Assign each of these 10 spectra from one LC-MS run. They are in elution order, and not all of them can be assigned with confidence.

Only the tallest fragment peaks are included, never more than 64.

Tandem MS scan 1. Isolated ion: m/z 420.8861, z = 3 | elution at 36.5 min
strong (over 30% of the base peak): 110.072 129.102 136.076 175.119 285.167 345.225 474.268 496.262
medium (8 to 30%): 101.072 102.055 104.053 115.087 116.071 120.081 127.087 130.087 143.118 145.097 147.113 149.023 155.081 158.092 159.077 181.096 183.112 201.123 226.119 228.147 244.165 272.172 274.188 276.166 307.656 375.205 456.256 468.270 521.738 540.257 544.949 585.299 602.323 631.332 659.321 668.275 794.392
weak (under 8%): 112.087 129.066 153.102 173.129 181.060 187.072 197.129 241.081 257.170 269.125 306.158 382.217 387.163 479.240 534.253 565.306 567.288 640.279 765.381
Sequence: RAGPNYQEGLR [near certain]
Molecular formula: C53H85N19O17
Precursor mass error: -0.5 ppm
Cleavages seen: 8 of 10
Ion assignments: [(101.07, "Imm-Q"), (102.06, "Imm-E"), (112.09, "Imm-R-NH3"), (127.09, "int. GP-CO"), (129.07, "int. AG"), (136.08, "Imm-Y"), (155.08, "int. GP"), (158.09, "y1-NH3"), (159.08, "int. EG-CO"), (175.12, "y1"), (187.07, "int. EG"), (226.12, "int. AGP"), (228.15, "b2"), (257.17, "a3"), (269.13, "int. GPN"), (285.17, "b3"), (345.23, "y3"), (382.22, "b4"), (456.26, "y4-H2O"), (468.27, "a5"), (474.27, "y4"), (479.24, "b5-NH3"), (496.26, "b5"), (585.30, "y5-NH3"), (602.32, "y5"), (631.33, "a6"), (659.32, "b6"), (765.38, "y6")]

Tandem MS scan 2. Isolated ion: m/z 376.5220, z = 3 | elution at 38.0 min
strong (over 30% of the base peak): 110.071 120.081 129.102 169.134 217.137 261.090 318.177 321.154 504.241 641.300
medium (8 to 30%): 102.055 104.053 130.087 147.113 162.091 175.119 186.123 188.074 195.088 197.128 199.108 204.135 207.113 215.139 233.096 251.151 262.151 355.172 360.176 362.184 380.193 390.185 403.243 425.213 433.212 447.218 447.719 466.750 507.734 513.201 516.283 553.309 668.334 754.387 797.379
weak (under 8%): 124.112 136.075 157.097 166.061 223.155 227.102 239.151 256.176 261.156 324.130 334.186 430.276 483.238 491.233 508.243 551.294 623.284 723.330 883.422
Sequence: LMELHGEGGGK [near certain]
Molecular formula: C47H78N14O16S
Precursor mass error: +0.1 ppm
Cleavages seen: 10 of 10
Ion assignments: [(102.06, "Imm-E"), (104.05, "Imm-M"), (110.07, "Imm-H"), (129.10, "y1-H2O"), (130.09, "y1-NH3"), (147.11, "y1"), (186.12, "y2-H2O"), (195.09, "int. HG"), (204.14, "y2"), (217.14, "a2"), (223.16, "int. LH-CO"), (233.10, "int. ME-CO"), (251.15, "int. LH"), (261.09, "int. ME"), (261.16, "y3"), (318.18, "y4"), (321.15, "y7++"), (324.13, "int. HGE"), (362.18, "int. ELH-H2O"), (380.19, "int. ELH"), (433.21, "y9-H2O++"), (447.22, "y5"), (491.23, "b10++"), (504.24, "y6"), (507.73, "y10++"), (623.28, "y7-H2O"), (641.30, "y7"), (754.39, "y8"), (883.42, "y9")]

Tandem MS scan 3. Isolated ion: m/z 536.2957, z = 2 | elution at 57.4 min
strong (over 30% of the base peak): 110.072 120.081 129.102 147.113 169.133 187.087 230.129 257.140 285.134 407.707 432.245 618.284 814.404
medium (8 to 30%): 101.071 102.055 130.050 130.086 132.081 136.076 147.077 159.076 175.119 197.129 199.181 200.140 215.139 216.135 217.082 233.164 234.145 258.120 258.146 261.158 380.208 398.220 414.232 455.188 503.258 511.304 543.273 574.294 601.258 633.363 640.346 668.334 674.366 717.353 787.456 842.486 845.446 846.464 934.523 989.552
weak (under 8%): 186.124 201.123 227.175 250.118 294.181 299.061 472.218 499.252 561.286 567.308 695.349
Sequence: HFLIEPTSK [near certain]
Molecular formula: C50H78N12O14
Precursor mass error: +0.7 ppm
Cleavages seen: 7 of 8
Ion assignments: [(102.06, "Imm-E"), (110.07, "Imm-H"), (120.08, "Imm-F"), (129.10, "y1-H2O"), (130.09, "y1-NH3"), (147.11, "y1"), (216.14, "y2-H2O"), (234.15, "y2"), (257.14, "a2"), (285.13, "b2"), (380.21, "b3-H2O"), (398.22, "b3"), (414.23, "y4-H2O"), (432.25, "y4"), (511.30, "b4"), (543.27, "y5-H2O"), (561.29, "y5"), (640.35, "b5"), (674.37, "y6"), (787.46, "y7"), (934.52, "y8")]

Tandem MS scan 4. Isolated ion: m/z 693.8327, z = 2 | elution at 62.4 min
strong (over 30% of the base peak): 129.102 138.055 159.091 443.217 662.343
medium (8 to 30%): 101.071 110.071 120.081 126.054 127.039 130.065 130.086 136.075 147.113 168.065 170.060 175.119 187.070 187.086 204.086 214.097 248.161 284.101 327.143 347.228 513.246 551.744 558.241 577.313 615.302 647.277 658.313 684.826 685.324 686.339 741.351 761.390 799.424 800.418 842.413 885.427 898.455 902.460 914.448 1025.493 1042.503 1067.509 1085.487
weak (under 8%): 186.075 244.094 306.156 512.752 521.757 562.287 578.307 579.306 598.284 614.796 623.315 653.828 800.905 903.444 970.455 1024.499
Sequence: ASWQDLKDHMR [near certain]
Molecular formula: C59H91N19O18S
Precursor mass error: -0.1 ppm
Cleavages seen: 10 of 10
Ion assignments: [(101.07, "Imm-Q"), (110.07, "Imm-H"), (159.09, "Imm-W"), (175.12, "y1"), (306.16, "y2"), (327.14, "b3-H2O"), (443.22, "y3"), (512.75, "y8-H2O++"), (513.25, "y8-NH3++"), (521.76, "y8++"), (558.24, "y4"), (614.80, "y9++"), (615.30, "y9++ M+1"), (658.31, "y10++"), (684.83, "prec-H2O++"), (685.32, "prec-NH3++"), (686.34, "y5"), (799.42, "y6"), (914.45, "y7"), (1024.50, "y8-H2O"), (1042.50, "y8")]

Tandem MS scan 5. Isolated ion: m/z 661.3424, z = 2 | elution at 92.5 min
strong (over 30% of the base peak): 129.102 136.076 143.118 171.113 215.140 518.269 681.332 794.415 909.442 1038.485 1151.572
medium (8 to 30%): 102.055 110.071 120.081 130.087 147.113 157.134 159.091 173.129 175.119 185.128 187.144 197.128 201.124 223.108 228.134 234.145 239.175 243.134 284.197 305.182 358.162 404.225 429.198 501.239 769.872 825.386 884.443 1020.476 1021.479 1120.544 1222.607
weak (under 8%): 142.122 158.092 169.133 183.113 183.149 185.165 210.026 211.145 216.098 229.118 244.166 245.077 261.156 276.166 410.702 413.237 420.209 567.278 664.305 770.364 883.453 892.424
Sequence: VALEDLYNGATR [near certain]
Molecular formula: C57H92N16O20
Precursor mass error: +2.2 ppm
Cleavages seen: 10 of 11
Ion assignments: [(102.06, "Imm-E"), (136.08, "Imm-Y"), (143.12, "a2"), (157.13, "int. AL-CO"), (158.09, "y1-NH3"), (171.11, "b2"), (175.12, "y1"), (185.13, "int. AL"), (201.12, "int. DL-CO"), (215.14, "int. LE-CO"), (229.12, "int. DL"), (243.13, "int. LE"), (245.08, "int. ED"), (276.17, "y2"), (284.20, "b3"), (358.16, "int. LED"), (404.23, "y4"), (413.24, "b4"), (429.20, "int. ALED"), (501.24, "y5-NH3"), (518.27, "y5"), (567.28, "y10-H2O++"), (664.31, "y6-NH3"), (681.33, "y6"), (794.42, "y7"), (892.42, "y8-NH3"), (909.44, "y8"), (1020.48, "y9-H2O"), (1021.48, "y9-H2O M+1"), (1038.49, "y9"), (1151.57, "y10"), (1222.61, "y11")]

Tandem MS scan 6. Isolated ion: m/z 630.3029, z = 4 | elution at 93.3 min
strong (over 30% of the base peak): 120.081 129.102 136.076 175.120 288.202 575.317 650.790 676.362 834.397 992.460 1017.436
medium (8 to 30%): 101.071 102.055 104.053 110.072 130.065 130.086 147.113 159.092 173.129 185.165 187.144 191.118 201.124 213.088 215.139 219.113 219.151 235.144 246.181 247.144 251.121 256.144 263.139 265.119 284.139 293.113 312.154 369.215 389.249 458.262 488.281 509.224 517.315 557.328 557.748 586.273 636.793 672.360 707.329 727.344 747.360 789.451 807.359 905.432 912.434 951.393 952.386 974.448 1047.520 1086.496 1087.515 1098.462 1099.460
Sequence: TTTFHHEYPWILSASDDQTIR [near certain]
Molecular formula: C113H164N30O36
Precursor mass error: -3.9 ppm
Cleavages seen: 12 of 20
Ion assignments: [(101.07, "Imm-Q"), (102.06, "Imm-E"), (110.07, "Imm-H"), (120.08, "Imm-F"), (136.08, "Imm-Y"), (159.09, "Imm-W"), (175.12, "y1"), (288.20, "y2"), (389.25, "y3"), (509.22, "b8++"), (517.32, "y4"), (557.75, "b9++"), (650.79, "b10++"), (707.33, "b11++"), (747.36, "y6"), (834.40, "y7"), (905.43, "y8"), (974.45, "y9-H2O"), (992.46, "y9"), (1017.44, "b8")]

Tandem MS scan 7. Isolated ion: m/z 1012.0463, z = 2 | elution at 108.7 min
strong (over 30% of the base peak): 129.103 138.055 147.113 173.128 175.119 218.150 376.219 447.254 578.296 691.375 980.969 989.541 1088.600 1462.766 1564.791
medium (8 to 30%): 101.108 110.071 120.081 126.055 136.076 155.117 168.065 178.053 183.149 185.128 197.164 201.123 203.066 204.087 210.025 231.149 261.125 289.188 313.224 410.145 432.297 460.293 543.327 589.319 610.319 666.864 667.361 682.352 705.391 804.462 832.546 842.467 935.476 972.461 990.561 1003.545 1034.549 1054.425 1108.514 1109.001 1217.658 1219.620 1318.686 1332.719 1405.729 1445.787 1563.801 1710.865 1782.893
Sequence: KIAFTGSTEVGQIIM[Oxidation]AAAAK [near certain]
Molecular formula: C89H151N23O28S
Precursor mass error: -1.9 ppm
Cleavages seen: 14 of 19
Ion assignments: [(101.11, "a1"), (120.08, "Imm-F"), (129.10, "y1-H2O"), (147.11, "y1"), (185.13, "int. IA"), (201.12, "y2-NH3"), (218.15, "y2"), (261.13, "int. IM[Oxidation]"), (289.19, "y3"), (313.22, "b3"), (432.30, "a4"), (460.29, "b4"), (543.33, "b5-H2O"), (578.30, "y6"), (610.32, "b12++"), (666.86, "b13++"), (667.36, "b13++ M+1"), (691.38, "y7"), (705.39, "b7"), (804.46, "y8"), (935.48, "b9"), (989.54, "y10"), (1003.55, "prec-NH3++"), (1034.55, "b10"), (1088.60, "y11"), (1217.66, "y12"), (1219.62, "b12"), (1318.69, "y13"), (1332.72, "b13"), (1405.73, "y14"), (1445.79, "b14"), (1462.77, "y15"), (1563.80, "y16"), (1710.87, "y17")]

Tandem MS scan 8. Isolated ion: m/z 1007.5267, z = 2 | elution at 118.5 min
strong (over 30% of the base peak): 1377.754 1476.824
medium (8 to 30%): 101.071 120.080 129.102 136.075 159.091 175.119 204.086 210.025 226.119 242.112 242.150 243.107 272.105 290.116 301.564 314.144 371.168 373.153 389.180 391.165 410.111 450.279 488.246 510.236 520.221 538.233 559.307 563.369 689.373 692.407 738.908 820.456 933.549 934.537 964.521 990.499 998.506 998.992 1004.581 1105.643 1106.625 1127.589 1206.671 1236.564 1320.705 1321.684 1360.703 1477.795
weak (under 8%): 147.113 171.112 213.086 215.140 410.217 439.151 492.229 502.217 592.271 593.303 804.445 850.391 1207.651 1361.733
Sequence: MSATFVGNTTAIQEIFKR [near certain]
Molecular formula: C89H144N24O27S
Precursor mass error: +1.7 ppm
Cleavages seen: 14 of 17
Ion assignments: [(101.07, "Imm-Q"), (120.08, "Imm-F"), (175.12, "y1"), (242.15, "int. IQ"), (272.11, "b3-H2O"), (290.12, "b3"), (373.15, "b4-H2O"), (391.17, "b4"), (450.28, "y3"), (510.24, "a5"), (520.22, "b5-H2O"), (538.23, "b5"), (563.37, "y4"), (689.37, "y12++"), (692.41, "y5"), (738.91, "y13++"), (820.46, "y6"), (933.55, "y7"), (998.51, "prec-H2O++"), (998.99, "prec-NH3++"), (1004.58, "y8"), (1105.64, "y9"), (1206.67, "y10"), (1320.71, "y11"), (1360.70, "y12-NH3"), (1377.75, "y12"), (1476.82, "y13")]

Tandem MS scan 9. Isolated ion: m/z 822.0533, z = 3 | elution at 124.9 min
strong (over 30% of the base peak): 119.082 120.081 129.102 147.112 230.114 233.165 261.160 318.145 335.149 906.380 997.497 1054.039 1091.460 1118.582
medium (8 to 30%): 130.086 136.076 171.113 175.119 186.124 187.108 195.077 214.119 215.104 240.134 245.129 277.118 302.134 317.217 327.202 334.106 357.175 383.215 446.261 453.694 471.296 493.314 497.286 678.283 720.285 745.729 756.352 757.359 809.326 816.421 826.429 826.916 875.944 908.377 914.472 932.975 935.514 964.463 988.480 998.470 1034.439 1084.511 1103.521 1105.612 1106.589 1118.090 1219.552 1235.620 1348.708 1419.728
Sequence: FIFEGM[Oxidation]EESGSEGLDDLVFAKK [very likely]
Molecular formula: C110H166N24O38S
Precursor mass error: -5.5 ppm
Cleavages seen: 6 of 21
Ion assignments: [(120.08, "Imm-F"), (129.10, "y1-H2O"), (130.09, "y1-NH3"), (147.11, "y1"), (233.17, "a2"), (261.16, "b2"), (334.11, "int. EGM[Oxidation]"), (493.31, "y4"), (935.51, "y8"), (964.46, "y18++"), (1105.61, "y10")]

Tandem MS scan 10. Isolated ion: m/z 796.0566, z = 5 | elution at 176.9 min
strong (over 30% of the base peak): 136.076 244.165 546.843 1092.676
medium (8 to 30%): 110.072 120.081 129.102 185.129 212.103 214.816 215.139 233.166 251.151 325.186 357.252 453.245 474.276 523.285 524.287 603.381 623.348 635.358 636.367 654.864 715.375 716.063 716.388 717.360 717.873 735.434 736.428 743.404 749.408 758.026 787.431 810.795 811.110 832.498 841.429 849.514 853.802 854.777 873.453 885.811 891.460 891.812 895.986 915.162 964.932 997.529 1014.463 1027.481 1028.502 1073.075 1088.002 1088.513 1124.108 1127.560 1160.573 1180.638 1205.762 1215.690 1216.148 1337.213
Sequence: HLQLAIRNDEELDKLLSGVTIAQGGVLPNIQAVLLPK [toss-up]
Ion assignments: [(110.07, "Imm-H"), (129.10, "y1-H2O"), (244.17, "y2"), (251.15, "b2"), (325.19, "int. LPN"), (357.25, "y3"), (453.25, "int. PNIQ"), (474.28, "b4-H2O"), (524.29, "int. PNIQA"), (546.84, "y10++"), (603.38, "y11++"), (623.35, "int. PNIQAV"), (749.41, "b20+++"), (810.80, "b22+++"), (1073.08, "b19++"), (1092.68, "y10"), (1205.76, "y11"), (1215.69, "b22++")]

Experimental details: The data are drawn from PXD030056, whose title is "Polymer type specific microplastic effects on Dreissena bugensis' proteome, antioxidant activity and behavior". Derived from Dreissena rostriformis bugensis. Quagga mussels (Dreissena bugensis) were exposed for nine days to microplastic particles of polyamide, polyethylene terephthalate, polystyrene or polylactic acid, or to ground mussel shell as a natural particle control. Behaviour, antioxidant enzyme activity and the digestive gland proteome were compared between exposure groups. Sample conditions: material: digestive gland. Digest: trypsin. Run on Q Exactive HF-X.